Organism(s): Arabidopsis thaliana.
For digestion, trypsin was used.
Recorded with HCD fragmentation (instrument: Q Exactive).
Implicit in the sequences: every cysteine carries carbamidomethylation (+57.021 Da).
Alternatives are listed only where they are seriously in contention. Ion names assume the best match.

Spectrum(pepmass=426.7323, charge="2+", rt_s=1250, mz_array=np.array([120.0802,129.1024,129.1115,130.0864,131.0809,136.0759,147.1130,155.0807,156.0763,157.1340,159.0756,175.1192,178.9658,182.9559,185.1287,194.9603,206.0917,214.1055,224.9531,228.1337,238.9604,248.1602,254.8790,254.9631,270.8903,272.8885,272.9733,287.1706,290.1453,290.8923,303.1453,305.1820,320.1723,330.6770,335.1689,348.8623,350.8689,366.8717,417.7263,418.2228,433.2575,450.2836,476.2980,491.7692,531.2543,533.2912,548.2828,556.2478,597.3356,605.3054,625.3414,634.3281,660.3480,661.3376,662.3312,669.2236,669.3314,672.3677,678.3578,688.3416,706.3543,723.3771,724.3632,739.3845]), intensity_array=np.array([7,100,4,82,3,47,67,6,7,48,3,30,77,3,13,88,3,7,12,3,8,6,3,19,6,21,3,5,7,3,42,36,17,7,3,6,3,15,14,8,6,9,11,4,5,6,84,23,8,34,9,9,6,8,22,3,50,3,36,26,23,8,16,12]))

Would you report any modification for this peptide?
Negative.

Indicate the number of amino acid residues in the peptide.
Residue count: 7.

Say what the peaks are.
129.10 y_1-18, 130.09 y_1-17, 131.08 int. GT-28, 136.08 Imm-Y, 147.11 y_1, 159.08 int. GT, 248.16 y_2, 287.17 y_3-18, 303.15 b_2-17, 305.18 y_3, 320.17 b_2, 417.73 prec-18(2+), 418.22 prec-17(2+), 433.26 b_3, 531.25 b_4-17, 533.29 y_5, 548.28 b_4, 605.31 b_5, 672.37 y_6-17, 678.36 a_6, 688.34 b_6-18, 706.35 b_6

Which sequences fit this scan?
{"YRLDGTK": "99%"}